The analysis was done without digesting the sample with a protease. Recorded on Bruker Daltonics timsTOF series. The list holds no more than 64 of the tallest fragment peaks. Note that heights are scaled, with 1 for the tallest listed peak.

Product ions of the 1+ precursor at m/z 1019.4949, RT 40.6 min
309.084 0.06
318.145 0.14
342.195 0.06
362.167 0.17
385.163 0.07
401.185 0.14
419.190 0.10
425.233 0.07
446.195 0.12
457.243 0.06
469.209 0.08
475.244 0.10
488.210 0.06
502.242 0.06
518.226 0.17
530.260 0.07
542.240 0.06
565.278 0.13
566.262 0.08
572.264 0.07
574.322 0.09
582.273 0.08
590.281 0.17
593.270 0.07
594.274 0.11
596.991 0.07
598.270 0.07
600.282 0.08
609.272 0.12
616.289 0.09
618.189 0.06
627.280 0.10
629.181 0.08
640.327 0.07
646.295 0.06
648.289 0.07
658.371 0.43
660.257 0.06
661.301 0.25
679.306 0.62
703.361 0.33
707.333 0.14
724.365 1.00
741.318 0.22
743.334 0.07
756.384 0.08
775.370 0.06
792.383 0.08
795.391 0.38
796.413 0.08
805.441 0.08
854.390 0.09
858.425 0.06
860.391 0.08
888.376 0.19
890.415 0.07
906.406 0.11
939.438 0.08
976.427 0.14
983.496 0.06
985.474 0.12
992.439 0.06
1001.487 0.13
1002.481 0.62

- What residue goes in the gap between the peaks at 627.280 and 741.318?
  Delta = 114.038; match: asparagine (N) (residue mass 114.043).

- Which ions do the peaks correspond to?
  y6 724.365; y7 +A 795.391; b6 627.280; b7 +N 741.318; b8 +F 888.376; y6-NH3 707.333; b6-H2O 609.272; a8 860.391; internal PSFN 446.195; internal PSFNF 593.270

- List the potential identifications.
  1. SHAPSFNFL [probable]

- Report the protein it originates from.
  F-box only protein 30 (FBXO30, Q8TB52), residues 384 to 392.

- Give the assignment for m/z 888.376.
  For m/z 888.376, the assignment is b8: the first 8 residues (SHAPSFNF), charge 1+.

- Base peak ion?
  The peak at m/z 724.365 belongs to y6, i.e. the last 6 residues (PSFNFL), charge 1+.